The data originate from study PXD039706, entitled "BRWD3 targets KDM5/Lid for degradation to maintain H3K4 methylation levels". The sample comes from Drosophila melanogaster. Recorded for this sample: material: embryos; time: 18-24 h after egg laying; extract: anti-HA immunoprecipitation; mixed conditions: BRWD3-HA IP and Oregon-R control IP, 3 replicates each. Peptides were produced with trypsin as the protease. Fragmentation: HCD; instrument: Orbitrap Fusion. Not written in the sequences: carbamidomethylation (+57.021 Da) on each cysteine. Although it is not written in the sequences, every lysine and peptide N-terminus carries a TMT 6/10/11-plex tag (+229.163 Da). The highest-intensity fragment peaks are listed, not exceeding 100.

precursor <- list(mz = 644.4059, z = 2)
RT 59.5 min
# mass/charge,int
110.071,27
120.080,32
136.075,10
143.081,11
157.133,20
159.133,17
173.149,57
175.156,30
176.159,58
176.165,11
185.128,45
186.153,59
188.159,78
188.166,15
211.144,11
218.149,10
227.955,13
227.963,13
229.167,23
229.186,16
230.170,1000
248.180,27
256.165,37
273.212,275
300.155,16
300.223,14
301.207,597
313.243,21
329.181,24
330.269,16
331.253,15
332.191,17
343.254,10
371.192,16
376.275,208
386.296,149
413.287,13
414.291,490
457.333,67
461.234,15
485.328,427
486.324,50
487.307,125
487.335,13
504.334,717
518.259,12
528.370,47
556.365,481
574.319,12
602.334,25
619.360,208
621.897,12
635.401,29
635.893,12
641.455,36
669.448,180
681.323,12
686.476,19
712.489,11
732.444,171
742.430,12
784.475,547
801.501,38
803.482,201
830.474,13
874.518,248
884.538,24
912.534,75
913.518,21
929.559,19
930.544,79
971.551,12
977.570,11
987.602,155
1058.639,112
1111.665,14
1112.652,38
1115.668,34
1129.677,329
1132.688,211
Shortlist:
#1 ALAALDQK, 0.99
PTMs: only the fixed ones | Formula: C52[13C]8H104N12[15N]2O16 | Calculated mass: 1286.7964 Da | Error: +0.7 ppm | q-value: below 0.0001 | Protein: Spectrin alpha chain (alpha-Spec, P13395) | Residues: 2097-2104 | Protein's organism: Drosophila melanogaster | Residues whose order the peaks leave open: none
Interpreted peaks:
376.275 y1 +K
504.334 y2 +Q
619.360 y3 +D
732.444 y4 +L
803.482 y5 +A
874.518 y6 +A
987.602 y7 +L
301.207 b1 +A
414.291 b2 +L
485.328 b3 +A
556.365 b4 +A
669.448 b5 +L
784.475 b6 +D
912.534 b7 +Q
486.324 y2-H2O
487.307 y2-NH3
602.334 y3-NH3
273.212 a1
386.296 a2
457.333 a3
528.370 a4
641.455 a5
884.538 a7
635.401 p-H2O^2+
635.893 p-NH3^2+
143.081 int. AA
157.133 int. LA-CO
185.128 int. LA
256.165 int. LAA
300.155 int. ALD
371.192 int. AALD
230.170 whole tag